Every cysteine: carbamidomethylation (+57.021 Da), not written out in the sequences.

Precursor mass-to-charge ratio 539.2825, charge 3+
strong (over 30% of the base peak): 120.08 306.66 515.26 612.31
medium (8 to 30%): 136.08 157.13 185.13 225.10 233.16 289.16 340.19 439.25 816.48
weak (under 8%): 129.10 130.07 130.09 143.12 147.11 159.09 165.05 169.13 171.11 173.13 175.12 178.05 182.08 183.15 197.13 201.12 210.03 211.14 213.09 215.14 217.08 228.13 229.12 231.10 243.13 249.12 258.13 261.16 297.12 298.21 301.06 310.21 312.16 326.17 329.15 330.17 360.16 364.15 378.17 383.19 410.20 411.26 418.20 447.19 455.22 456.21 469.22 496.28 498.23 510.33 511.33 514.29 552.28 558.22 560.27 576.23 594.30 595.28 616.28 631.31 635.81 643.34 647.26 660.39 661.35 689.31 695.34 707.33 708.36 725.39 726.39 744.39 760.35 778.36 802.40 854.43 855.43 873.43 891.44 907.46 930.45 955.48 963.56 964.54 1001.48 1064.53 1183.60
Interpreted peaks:
120.08 immonium F
157.13 a_2
173.13 int LS-CO
175.12 y_1
183.15 int IP-CO
185.13 b_2
201.12 int LS
211.14 int IP
213.09 int TE-H2O
215.14 int EI-CO
217.08 int SE
231.10 int TE
243.13 int EI
249.12 y_4-H2O^2
258.13 y_4^2
289.16 y_2
298.21 b_3
306.66 y_5^2
340.19 int EIP
360.16 int EFT-H2O
364.15 int SEF
378.17 int EFT
418.20 y_3
496.28 b_5-H2O
498.23 y_4-NH3
514.29 b_5
515.26 y_4
594.30 y_5-H2O
595.28 y_5-NH3
612.31 y_5
661.35 b_6
725.39 y_6
744.39 b_7-H2O
854.43 y_7
873.43 b_8-H2O
891.44 b_8
955.48 y_8
Sequence: AILSEFTEIPPENR - near certain
Chemical formula: C72H114N18O24 | Calculated mass: 1614.8253 Da | Precursor error: +0.2 ppm | Backbone bonds with an ion: 11 of 13 | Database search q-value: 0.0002 | Observed mass: 1614.826 Da | Stretches of unproven order: A1-I2, S4-E5

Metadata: organism=Arabidopsis thaliana. Sample conditions: strain: Col-0; genotype: wild type; material: thylakoid stroma lamellae fraction. Protease for the digest: trypsin. Precursors were fragmented using HCD; instrument: Q Exactive.